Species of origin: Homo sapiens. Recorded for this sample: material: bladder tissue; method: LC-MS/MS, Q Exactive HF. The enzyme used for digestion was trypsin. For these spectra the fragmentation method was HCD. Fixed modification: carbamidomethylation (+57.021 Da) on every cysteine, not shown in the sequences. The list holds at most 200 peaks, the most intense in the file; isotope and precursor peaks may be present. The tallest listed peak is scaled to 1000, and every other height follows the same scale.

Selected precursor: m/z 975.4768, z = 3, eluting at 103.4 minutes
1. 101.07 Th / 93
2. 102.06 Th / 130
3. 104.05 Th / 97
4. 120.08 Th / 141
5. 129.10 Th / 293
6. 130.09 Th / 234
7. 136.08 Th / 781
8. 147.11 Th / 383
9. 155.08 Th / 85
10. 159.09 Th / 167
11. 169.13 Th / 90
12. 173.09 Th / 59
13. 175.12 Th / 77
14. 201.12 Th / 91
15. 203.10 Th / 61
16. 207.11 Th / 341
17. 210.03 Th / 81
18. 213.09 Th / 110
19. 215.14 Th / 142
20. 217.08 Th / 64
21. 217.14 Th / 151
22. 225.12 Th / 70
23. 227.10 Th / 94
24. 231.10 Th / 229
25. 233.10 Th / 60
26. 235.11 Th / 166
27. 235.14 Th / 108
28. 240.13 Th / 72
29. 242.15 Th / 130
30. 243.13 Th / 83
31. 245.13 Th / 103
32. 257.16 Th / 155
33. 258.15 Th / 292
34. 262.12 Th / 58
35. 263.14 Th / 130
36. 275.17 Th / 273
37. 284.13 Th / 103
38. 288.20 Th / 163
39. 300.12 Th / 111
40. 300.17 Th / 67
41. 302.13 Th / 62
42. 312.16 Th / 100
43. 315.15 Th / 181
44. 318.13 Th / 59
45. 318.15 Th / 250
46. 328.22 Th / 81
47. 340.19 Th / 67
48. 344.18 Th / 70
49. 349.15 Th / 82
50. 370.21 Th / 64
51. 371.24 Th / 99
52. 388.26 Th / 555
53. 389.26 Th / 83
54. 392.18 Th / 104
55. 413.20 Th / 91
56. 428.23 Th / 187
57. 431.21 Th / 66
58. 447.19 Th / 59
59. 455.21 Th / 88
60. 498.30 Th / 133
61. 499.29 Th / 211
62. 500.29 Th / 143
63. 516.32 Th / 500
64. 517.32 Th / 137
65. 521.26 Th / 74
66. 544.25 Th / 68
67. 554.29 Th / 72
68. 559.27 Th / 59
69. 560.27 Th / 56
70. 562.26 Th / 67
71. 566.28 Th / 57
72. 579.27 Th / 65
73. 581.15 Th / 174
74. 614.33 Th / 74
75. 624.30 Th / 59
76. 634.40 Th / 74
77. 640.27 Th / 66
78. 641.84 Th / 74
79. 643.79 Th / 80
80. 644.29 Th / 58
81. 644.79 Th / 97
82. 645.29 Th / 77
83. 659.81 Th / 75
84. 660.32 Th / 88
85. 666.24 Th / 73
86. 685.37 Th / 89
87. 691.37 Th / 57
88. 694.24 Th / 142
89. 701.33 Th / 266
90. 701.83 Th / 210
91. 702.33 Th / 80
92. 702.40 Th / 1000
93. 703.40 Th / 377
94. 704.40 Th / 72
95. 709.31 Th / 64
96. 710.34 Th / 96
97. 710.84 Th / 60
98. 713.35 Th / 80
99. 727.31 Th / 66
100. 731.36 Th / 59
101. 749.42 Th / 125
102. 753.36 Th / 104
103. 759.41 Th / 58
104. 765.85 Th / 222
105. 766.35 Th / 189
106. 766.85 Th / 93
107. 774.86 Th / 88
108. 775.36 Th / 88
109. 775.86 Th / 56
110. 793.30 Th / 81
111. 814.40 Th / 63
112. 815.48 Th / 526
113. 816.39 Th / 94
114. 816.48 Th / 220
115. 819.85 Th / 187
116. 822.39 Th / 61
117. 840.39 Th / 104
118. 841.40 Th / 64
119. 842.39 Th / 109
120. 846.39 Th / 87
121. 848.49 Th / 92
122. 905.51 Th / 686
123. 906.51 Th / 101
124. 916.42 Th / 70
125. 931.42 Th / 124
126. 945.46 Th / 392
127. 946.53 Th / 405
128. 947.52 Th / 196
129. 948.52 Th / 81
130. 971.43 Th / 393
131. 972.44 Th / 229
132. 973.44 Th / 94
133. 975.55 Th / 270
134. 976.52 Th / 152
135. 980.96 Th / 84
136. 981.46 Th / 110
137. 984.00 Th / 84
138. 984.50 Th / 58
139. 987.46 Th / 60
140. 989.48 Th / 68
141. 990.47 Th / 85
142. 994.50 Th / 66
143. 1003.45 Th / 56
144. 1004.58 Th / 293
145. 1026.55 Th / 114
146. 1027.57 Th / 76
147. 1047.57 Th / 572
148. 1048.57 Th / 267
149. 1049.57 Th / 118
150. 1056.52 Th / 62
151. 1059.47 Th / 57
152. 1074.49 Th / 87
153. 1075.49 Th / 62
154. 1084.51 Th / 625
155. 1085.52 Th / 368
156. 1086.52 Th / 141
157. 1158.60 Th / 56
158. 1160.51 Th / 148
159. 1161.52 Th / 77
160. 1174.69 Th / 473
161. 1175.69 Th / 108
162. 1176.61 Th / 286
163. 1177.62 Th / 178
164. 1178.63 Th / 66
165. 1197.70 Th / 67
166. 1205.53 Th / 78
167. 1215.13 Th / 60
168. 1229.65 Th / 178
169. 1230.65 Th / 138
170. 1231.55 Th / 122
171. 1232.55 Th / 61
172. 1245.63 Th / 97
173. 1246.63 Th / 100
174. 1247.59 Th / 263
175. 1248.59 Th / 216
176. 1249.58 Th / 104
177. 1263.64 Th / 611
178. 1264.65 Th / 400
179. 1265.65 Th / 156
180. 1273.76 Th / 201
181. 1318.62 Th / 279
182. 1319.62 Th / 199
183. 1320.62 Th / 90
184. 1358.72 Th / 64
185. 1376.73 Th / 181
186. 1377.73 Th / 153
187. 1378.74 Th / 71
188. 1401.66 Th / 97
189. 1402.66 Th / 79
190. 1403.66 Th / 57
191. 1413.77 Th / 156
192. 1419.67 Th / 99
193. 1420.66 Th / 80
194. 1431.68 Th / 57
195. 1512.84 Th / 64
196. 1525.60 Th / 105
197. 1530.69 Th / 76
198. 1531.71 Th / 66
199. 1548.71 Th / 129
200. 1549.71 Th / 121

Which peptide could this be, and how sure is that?
IMSPHFEEIYATELSETMIWQLQK
Estimated confidence: high, 99%

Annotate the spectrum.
{"147.11": "y1 +K", "275.17": "y2 +Q", "388.26": "y3 +L", "516.32": "y4 +Q", "702.40": "y5 +W", "815.48": "y6 +I", "946.53": "y7 +M", "1047.57": "y8 +T", "1176.61": "y9 +E", "1263.64": "y10 +S", "1376.73": "y11 +L", "245.13": "b2 +IM", "566.28": "b5 +SPH", "713.35": "b6 +F", "842.39": "b7 +E", "971.43": "b8 +E", "1084.51": "b9 +I", "1318.62": "b11 +YA", "659.81": "b11++", "1419.67": "b12 +T", "710.34": "b12++", "1548.71": "b13 +E", "774.86": "b13++", "129.10": "y1-H2O", "130.09": "y1-NH3", "257.16": "y2-H2O", "258.15": "y2-NH3", "498.30": "y4-H2O", "499.29": "y4-NH3", "685.37": "y5-NH3", "1158.60": "y9-H2O", "1245.63": "y10-H2O", "1358.72": "y11-H2O", "1401.66": "b12-H2O", "701.33": "b12-H2O++", "1530.69": "b13-H2O", "765.85": "b13-H2O++", "822.39": "b14-H2O++", "980.96": "b17-H2O++", "217.14": "a2", "1056.52": "a9", "155.08": "internal AT-H2O", "173.09": "internal AT", "201.12": "internal LS", "203.10": "internal TE-CO", "207.11": "internal YA-CO", "213.09": "internal TE-H2O", "215.14": "internal EI-CO", "217.08": "internal SE", "225.12": "internal EI-H2O", "231.10": "internal TE", "233.10": "internal TM", "235.11": "internal YA", "242.15": "internal QL", "243.13": "internal EI", "284.13": "internal ATE-H2O", "300.12": "internal SET-H2O", "300.17": "internal IW", "302.13": "internal ATE", "315.15": "internal WQ", "318.13": "internal SET", "344.18": "internal TEL", "370.21": "internal QLQ", "428.23": "internal IWQ", "431.21": "internal MIW", "559.27": "internal MIWQ", "640.27": "internal PHFEE", "753.36": "internal PHFEEI", "101.07": "Q immonium", "102.06": "E immonium", "104.05": "M immonium", "120.08": "F immonium", "136.08": "Y immonium", "159.09": "W immonium", "389.26": "y3 13C", "500.29": "y4-NH3 13C", "517.32": "y4 13C", "660.32": "b11++ 13C", "701.83": "b12-H2O++ 13C", "702.33": "b12-H2O++ 13C2", "703.40": "y5 13C", "704.40": "y5 13C2", "710.84": "b12++ 13C", "766.35": "b13-H2O++ 13C", "766.85": "b13-H2O++ 13C2", "775.36": "b13++ 13C", "775.86": "b13++ 13C2", "816.48": "y6 13C", "947.52": "y7 13C", "948.52": "y7 13C2", "972.44": "b8 13C", "973.44": "b8 13C2", "981.46": "b17-H2O++ 13C", "1048.57": "y8 13C", "1049.57": "y8 13C2", "1085.52": "b9 13C", "1086.52": "b9 13C2", "1177.62": "y9 13C", "1178.63": "y9 13C2", "1246.63": "y10-H2O 13C", "1264.65": "y10 13C", "1265.65": "y10 13C2", "1319.62": "b11 13C", "1320.62": "b11 13C2", "1377.73": "y11 13C", "1378.74": "y11 13C2", "1402.66": "b12-H2O 13C", "1403.66": "b12-H2O 13C2", "1420.66": "b12 13C", "1531.71": "b13-H2O 13C", "1549.71": "b13 13C"}

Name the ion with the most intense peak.
The signal at m/z 702.40 is annotated y5: the last 5 residues (WQLQK), charge 1+.